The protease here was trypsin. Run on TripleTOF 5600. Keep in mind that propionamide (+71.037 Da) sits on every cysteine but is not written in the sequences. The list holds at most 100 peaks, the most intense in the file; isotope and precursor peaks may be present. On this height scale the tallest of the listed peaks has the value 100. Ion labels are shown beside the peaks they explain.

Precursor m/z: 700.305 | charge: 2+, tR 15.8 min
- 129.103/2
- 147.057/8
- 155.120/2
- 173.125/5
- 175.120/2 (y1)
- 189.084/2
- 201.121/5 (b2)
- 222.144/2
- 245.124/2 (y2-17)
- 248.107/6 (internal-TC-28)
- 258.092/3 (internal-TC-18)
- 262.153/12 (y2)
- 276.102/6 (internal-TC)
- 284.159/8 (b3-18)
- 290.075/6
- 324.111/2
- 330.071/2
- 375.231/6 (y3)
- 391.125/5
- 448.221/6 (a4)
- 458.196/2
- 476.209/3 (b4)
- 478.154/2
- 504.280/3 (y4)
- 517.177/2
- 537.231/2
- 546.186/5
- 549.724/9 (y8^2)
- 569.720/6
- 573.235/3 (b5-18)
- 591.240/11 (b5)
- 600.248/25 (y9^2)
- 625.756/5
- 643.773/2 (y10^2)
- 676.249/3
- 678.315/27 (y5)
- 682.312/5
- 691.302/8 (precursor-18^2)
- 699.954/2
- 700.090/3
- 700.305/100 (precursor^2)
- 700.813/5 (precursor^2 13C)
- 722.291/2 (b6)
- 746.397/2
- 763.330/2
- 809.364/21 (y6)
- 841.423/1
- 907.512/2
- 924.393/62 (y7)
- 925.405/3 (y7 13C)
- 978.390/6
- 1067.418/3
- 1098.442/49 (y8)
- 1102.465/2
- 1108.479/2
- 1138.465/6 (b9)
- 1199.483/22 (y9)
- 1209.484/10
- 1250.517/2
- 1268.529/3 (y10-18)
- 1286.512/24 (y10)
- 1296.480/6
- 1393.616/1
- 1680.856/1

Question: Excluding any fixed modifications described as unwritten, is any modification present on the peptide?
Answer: No, nothing to report.

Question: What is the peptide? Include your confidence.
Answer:
1. LSTCDMCEISR, probability 0.99

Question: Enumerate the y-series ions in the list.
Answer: y1, y2, y3, y4, y5, y6, y7, y8, y9 and y10.

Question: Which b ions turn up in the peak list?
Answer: b2, b4, b5, b6 and b9.